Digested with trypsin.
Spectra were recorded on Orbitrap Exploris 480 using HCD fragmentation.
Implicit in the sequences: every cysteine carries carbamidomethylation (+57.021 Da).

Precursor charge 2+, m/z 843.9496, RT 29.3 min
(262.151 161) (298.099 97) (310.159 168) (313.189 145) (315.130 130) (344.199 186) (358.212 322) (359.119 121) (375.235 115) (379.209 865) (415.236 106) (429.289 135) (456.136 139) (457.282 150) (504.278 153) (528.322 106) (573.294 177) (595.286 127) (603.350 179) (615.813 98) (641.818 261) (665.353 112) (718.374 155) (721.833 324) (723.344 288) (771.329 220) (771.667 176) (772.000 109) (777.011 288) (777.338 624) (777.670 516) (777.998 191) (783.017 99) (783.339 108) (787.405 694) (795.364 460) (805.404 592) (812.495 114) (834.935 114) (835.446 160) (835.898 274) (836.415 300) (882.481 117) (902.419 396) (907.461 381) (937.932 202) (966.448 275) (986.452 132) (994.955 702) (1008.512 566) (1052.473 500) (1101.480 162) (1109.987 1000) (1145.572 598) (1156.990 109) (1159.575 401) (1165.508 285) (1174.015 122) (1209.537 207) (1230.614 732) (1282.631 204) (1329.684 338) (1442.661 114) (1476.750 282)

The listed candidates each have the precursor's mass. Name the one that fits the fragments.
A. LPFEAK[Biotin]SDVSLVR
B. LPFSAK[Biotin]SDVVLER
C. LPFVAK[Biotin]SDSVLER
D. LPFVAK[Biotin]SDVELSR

Option: D; peptide: LPFVAK[Biotin]SDVELSR.

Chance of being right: 90%
Fragment matches: 262.151 (y2) | 344.199 (internal-PFV) | 358.212 (b3) | 375.235 (y3) | 415.236 (internal-PFVA) | 429.289 (a4) | 457.282 (b4) | 504.278 (y4) | 528.322 (b5) | 603.350 (y5) | 615.813 (y9++) | 665.353 (y10++) | 718.374 (y6) | 787.405 (y12++) | 805.404 (y7) | 834.935 (precursor-H2O++) | 835.446 (precursor-NH3++) | 882.481 (b6) | 1159.575 (y8) | 1230.614 (y9) | 1329.684 (y10) | 1476.750 (y11)